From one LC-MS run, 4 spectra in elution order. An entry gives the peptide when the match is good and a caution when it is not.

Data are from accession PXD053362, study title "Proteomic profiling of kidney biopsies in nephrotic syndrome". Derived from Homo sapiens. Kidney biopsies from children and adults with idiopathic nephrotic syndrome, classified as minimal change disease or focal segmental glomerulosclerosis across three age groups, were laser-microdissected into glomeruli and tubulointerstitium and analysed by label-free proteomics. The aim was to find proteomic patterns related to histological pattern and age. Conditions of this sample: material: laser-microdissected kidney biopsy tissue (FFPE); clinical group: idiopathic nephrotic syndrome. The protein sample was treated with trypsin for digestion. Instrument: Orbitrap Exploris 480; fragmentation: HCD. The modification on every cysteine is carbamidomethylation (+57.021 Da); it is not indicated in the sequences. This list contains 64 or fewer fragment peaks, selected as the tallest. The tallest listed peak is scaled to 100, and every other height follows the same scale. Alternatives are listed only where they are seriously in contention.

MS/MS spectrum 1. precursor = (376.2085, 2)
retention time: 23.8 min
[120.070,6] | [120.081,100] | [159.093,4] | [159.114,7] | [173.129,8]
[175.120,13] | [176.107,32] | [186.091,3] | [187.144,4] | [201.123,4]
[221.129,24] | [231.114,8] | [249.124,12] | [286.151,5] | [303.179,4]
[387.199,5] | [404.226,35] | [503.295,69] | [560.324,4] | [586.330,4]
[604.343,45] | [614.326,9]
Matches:
1. FTTGGLR	highly likely, 90%
Ion assignments:
* 120.08 = F immonium
* 175.12 = y1
* 221.13 = a2
* 231.11 = b2-H2O
* 249.12 = b2
* 503.30 = y5
* 586.33 = y6-H2O
* 604.34 = y6

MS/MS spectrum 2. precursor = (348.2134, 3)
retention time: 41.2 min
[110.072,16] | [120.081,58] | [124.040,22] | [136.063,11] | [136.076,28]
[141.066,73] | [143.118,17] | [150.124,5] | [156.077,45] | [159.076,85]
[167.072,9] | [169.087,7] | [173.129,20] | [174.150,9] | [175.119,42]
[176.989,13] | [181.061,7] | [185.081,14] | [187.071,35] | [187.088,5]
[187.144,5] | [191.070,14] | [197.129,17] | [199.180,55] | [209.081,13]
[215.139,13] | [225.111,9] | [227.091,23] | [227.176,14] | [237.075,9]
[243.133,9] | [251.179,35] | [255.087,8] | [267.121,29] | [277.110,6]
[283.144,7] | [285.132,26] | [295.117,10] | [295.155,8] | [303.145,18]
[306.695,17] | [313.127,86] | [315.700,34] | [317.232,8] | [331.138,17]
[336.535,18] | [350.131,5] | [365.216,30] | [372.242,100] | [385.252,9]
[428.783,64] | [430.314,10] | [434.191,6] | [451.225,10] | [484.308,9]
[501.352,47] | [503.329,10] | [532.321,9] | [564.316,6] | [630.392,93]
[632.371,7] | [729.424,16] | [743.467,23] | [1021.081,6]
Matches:
1. GELLEAIK(me)R	highly likely, 90%
Ion assignments:
* 159.08 = a2
* 175.12 = y1
* 187.07 = b2
* 199.18 = int(LL-CO)
* 215.14 = int(EL-CO)
* 227.18 = int(LL)
* 243.13 = int(EL)
* 251.18 = y4 2+
* 306.70 = y5-H2O 2+
* 315.70 = y5 2+
* 317.23 = y2
* 372.24 = y6 2+
* 428.78 = y7 2+
* 430.31 = y3
* 501.35 = y4
* 630.39 = y5

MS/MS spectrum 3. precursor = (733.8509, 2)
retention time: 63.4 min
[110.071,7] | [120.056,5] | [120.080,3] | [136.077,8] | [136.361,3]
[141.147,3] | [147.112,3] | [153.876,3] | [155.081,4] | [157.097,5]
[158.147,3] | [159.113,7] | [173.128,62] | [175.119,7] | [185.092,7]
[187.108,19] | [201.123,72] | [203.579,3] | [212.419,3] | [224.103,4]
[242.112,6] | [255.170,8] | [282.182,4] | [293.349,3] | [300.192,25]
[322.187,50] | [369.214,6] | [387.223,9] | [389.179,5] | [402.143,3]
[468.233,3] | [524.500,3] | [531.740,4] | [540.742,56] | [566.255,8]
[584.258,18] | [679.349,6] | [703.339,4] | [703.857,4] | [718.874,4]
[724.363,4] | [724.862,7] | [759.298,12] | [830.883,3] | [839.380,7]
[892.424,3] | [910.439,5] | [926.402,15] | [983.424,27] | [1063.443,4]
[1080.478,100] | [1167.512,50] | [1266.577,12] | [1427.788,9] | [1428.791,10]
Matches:
1. SLVSPGSCLEDFR	almost certain, 99%
Ion assignments:
* 120.08 = F immonium
* 155.08 = int(PG)
* 157.10 = int(SP-CO)
* 159.11 = int(VS-CO)
* 173.13 = a2
* 175.12 = y1
* 185.09 = int(SP)
* 187.11 = int(VS)
* 201.12 = b2
* 224.10 = int(SPG-H2O)
* 242.11 = int(SPG)
* 282.18 = b3-H2O
* 300.19 = b3
* 322.19 = y2
* 369.21 = b4-H2O
* 387.22 = b4
* 402.14 = int(PGSC)
* 531.74 = y9-H2O 2+
* 540.74 = y9 2+
* 566.26 = y4
* 584.26 = y10 2+
* 926.40 = y7
* 983.42 = y8
* 1063.44 = y9-NH3
* 1080.48 = y9
* 1167.51 = y10
* 1266.58 = y11

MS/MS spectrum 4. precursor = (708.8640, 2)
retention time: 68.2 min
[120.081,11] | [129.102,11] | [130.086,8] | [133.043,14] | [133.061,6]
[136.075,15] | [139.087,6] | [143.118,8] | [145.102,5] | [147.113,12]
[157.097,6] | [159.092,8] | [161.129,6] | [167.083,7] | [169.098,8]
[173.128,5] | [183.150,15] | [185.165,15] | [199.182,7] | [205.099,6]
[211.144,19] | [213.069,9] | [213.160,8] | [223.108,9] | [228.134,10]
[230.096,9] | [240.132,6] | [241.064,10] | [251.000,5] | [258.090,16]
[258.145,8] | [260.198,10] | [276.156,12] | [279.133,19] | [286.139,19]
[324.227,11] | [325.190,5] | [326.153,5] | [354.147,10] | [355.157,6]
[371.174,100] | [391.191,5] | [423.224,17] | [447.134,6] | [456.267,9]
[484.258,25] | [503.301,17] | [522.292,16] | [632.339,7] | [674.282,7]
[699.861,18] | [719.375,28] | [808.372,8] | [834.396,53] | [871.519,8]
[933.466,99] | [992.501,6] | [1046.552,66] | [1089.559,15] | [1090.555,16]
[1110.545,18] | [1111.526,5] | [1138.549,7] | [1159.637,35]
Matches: no peptide assigned